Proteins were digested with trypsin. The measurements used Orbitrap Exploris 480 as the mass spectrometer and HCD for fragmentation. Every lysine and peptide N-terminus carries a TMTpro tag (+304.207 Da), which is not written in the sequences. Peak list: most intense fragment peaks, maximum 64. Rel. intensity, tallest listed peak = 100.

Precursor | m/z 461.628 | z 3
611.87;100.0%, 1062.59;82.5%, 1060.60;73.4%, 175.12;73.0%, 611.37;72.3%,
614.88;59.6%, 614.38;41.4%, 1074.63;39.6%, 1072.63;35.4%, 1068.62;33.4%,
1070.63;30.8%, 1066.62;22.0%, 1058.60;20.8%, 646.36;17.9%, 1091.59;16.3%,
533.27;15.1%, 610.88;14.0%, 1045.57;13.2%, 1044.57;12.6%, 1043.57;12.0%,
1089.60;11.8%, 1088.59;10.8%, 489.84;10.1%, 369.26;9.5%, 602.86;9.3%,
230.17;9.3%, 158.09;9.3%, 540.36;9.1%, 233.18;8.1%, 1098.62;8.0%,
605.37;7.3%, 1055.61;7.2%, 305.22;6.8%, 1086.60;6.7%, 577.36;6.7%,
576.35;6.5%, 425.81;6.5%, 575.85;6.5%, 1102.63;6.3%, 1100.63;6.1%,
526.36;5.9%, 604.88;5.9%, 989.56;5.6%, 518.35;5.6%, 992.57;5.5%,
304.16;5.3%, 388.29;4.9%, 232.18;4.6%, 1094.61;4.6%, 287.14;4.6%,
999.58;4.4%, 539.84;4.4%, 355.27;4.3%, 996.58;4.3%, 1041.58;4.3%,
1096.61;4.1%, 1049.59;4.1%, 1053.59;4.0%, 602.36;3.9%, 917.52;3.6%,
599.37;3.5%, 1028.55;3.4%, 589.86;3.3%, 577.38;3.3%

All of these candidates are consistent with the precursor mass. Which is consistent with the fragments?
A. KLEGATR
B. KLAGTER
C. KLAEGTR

Answer: B (KLAGTER). Matched ions (b and y): 6 for A, 9 for B and 6 for C.

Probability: 0.98
Peaks accounted for: 158.09 is y1-NH3, 175.12 is y1, 287.14 is y2-NH3, 304.16 is y2, 305.22 is whole tag, 369.26 is b1++, 425.81 is b2++, 489.84 is b4++, 533.27 is y5, 540.36 is b5++, 604.88 is b6++, 646.36 is y6